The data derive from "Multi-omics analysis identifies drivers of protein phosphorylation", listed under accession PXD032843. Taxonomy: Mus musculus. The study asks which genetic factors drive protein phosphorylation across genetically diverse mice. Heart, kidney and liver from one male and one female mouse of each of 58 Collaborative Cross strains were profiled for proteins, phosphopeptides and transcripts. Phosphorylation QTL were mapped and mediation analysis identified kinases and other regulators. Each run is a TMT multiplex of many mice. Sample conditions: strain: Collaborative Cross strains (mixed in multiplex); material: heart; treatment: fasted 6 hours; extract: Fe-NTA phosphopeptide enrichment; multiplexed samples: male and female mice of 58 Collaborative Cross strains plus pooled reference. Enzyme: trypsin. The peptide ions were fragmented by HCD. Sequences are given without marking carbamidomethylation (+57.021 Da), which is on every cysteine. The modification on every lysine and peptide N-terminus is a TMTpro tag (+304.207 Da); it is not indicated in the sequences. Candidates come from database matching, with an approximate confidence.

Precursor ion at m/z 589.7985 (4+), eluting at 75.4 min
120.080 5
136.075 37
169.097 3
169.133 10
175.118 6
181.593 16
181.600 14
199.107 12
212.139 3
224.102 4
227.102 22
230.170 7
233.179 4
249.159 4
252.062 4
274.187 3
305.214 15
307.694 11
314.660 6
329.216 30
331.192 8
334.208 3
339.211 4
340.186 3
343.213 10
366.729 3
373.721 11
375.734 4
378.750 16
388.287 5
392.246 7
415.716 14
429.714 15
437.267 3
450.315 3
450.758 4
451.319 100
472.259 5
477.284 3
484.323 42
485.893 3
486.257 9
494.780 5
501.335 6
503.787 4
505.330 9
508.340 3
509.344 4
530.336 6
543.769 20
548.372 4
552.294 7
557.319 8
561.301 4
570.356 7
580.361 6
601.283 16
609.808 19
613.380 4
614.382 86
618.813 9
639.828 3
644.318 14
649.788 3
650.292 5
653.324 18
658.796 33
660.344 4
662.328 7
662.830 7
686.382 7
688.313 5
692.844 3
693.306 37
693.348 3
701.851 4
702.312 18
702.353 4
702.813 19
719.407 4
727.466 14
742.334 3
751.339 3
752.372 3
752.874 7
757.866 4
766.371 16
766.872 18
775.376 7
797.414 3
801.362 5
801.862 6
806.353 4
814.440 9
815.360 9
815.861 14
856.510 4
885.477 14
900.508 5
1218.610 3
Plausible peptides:
- RS[Phospho]MVLDDDSPEIYK (99%)
Precursor mass error: -1.3 ppm
Matched intensity: 59%
Bonds covered: 11 of 13
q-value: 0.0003
Species: Mus musculus
Residues the ladder does not order: R1-S2, M3-V4
Annotated peaks: y1 = 451.319 | y2 = 614.382 | immonium Y = 136.075 | b9-H2O^2 = 693.306 | b8^2 = 658.796 | int. PE = 227.102 | b6^2 = 543.769 | b8-H3PO4^2 = 609.808 | b9^2 13C = 702.813 | b9-H3PO4^2 = 653.324 | b9^2 = 702.312 | b11-H3PO4^2 13C = 766.872 | b11-H3PO4^2 = 766.371 | b7^2 = 601.283 | cleaved tag = 305.214 | b4^2 = 429.714 | y3 = 727.466 | b11^2 13C = 815.861 | int. PE-CO = 199.107 | y2^2 = 307.694 | b11^2 = 815.360 | b5^2 = 486.257 | b3-H3PO4^2 = 331.192 | b7-H3PO4^2 = 552.294 | b2-H3PO4 = 530.336 | b2^2 = 314.660 | b6-H3PO4^2 = 494.780 | b8-H2O^2 13C = 650.292 | b10-H3PO4^2 13C = 702.353 | y4 = 856.510 | b11-H2O^2 = 806.353 | b10-H3PO4^2 = 701.851 | b8-H2O^2 = 649.788 | b8-H3PO4 = 1218.610 | y5^2 = 477.284 | int. PEI = 340.186 | b5-H3PO4^2 = 437.267